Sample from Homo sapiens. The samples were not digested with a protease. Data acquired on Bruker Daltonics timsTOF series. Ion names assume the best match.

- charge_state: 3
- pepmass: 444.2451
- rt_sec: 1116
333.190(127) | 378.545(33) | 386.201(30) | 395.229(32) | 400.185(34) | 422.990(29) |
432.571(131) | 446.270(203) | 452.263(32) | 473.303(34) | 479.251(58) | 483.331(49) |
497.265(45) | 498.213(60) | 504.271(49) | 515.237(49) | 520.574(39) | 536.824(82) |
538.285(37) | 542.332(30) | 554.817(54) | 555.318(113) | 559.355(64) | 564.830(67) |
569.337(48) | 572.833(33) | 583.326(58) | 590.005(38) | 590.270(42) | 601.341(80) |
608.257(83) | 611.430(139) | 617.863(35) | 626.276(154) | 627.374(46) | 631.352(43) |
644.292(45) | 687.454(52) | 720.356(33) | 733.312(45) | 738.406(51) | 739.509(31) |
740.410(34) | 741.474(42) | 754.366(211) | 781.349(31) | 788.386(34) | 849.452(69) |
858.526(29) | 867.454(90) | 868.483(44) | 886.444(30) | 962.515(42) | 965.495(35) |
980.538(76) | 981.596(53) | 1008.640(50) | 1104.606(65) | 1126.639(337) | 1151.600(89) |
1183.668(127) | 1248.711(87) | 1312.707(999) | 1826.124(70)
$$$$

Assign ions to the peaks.
m/z 1126.639: b9+
m/z 754.366: b6-H2O+
m/z 446.270: y3+
m/z 626.276: b5-H2O+
m/z 333.190: y2+
m/z 1183.668: y9-H2O+
m/z 555.318: b9-NH3++
m/z 867.454: b7-H2O+
m/z 536.824: y8++
m/z 601.341: y9++
m/z 980.538: b8-H2O+
m/z 559.355: y4+
m/z 498.213: b4-H2O+
m/z 554.817: b9-H2O++
m/z 687.454: y5+
m/z 515.237: EEKQ internal
m/z 483.331: QKLL internal
m/z 644.292: b5+
m/z 386.201: EKQ internal
m/z 542.332: y4-NH3+

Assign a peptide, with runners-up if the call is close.
1. EEEKQKLLKW: 99%

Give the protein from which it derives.
PHD finger protein 21A (PHF21A, Q96BD5), residues 563 to 572.

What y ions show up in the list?
y2, y3, y4, y5, y8 and y9.

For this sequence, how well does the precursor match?
Using the theoretical m/z of 444.2504, one obtains an error of -11.8 ppm.

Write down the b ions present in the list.
b5 and b9.